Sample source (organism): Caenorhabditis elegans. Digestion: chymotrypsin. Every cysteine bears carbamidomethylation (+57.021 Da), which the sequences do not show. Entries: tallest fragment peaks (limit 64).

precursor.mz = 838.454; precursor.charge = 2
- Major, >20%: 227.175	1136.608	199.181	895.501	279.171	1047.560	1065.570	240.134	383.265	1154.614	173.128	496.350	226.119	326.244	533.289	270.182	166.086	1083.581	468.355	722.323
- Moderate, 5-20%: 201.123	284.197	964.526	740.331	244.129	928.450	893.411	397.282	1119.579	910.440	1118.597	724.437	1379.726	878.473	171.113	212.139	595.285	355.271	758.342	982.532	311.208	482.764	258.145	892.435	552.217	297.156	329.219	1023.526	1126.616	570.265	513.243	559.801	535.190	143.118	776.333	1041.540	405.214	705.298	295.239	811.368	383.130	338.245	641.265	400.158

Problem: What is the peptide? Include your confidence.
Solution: LLVGLGGNNGSTAVGSIF
Confidence: 0.99
Other possibilities: nothing close

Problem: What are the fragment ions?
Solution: 227.175 is b2 | 1136.608 is b13-H2O | 199.181 is a2 | 895.501 is b10 | 279.171 is y2 | 1065.570 is b12-H2O | 240.134 is internal GSI-H2O | 383.265 is b4 | 1154.614 is b13 | 173.128 is internal SI-CO | 496.350 is b5 | 226.119 is internal VGS-H2O | 326.244 is b3 | 270.182 is internal LVG | 166.086 is y1 | 1083.581 is b12 | 468.355 is a5 | 201.123 is internal SI | 964.526 is b11-H2O | 244.129 is internal VGS | 724.437 is b8 | 1379.726 is b16-H2O | 878.473 is b10-NH3 | 171.113 is internal GL | 355.271 is a4 | 982.532 is b11 | 258.145 is internal GSI | 1126.616 is a13 | 143.118 is internal GL-CO | 405.214 is y4-H2O

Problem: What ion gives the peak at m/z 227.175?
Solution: Ion: b2. m/z: 227.175. Corresponds to the first 2 residues (LL), charge 1+.

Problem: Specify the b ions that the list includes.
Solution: b2, b3, b4, b5, b8, b10, b11, b12 and b13.